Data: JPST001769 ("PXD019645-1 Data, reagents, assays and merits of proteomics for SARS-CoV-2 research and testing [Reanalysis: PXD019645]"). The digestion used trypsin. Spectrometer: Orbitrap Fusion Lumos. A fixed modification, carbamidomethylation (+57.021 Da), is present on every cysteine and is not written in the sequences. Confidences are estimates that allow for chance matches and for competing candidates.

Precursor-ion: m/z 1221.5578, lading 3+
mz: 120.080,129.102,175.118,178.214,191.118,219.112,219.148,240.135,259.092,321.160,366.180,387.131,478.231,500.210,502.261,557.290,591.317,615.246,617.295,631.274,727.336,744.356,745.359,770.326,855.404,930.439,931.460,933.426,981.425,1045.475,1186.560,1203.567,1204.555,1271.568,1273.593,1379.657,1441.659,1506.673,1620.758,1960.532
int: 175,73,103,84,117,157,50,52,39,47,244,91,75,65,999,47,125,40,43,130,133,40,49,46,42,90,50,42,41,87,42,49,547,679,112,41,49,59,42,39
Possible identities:
#1 AFFVEEEEHFLQEAEKEEGLPEDELADPTER: strong
Modified residues: none; Molecular formula: C161H236N38O60; Calculated monoisotopic mass: 3661.6584 Da; Explained intensity: 58%; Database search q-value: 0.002; Neutral mass: 3661.652 Da; Order not fixed by the main ion series: A1-F2, V4-E8, H9-Q12, E13-E18, G19-L20, P21-E22, E24-A26, P28-E30
Peak annotations: {"y4": 502.261, "y11": 1271.568, "b3": 366.180, "imm F": 120.080, "b2": 219.112, "a2": 191.118, "y1": 175.118, "y8": 930.439, "y9": 1045.475, "b12": 1506.673, "y13": 1441.659, "y5": 617.295, "b28-H2O 2+": 1620.758, "b8": 981.425, "internal EE": 259.092}